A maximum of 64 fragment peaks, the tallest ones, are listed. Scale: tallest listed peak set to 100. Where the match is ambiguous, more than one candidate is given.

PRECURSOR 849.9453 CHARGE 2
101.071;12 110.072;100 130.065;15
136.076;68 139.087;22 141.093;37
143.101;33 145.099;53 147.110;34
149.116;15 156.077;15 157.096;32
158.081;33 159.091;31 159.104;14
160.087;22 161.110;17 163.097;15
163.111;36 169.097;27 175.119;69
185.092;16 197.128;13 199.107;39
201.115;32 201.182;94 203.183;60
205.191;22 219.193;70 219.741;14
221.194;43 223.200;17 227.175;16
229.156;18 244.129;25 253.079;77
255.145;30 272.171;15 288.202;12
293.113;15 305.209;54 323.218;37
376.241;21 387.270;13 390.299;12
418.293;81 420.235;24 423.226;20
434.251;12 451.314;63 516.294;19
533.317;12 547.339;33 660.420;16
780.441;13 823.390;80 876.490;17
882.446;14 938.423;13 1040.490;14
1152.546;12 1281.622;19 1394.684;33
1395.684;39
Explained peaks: 175.119 = y1, 272.171 = y2, 516.294 = y4, 823.390 = y6, 938.423 = y7, 1152.546 = y9, 418.293 = b1, 547.339 = b2, 660.420 = b3, 876.490 = b5, 255.145 = y2-NH3, 390.299 = a1
Top candidate: [+304.2054]-LEITN[+0.9840]C[+57.0215]FPFPR (very strong)
Elemental formula: C71[13C]7H119N18[15N]O21S | Theoretical neutral mass: 1697.8754 Da | Precursor error: +0.4 ppm | Explained intensity: 20% | Bonds covered: 8 of 10 | From protein: Eukaryotic translation initiation factor 3 subunit H (C7M84_023271, A0A3R7MJQ0) | Position in protein: 66-76 | Protein's organism: Penaeus vannamei | Measured neutral mass: 1697.876 Da | Residues the ladder does not order: C6-F7, P8-F9

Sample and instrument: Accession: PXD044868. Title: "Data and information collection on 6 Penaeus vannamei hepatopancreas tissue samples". The sample was obtained from Penaeus vannamei. Sample details: material: hepatopancreas; treatment: white spot syndrome virus infection; time: 12 h post infection. Digestion enzyme: trypsin. Note that the instrument was Q Exactive HF.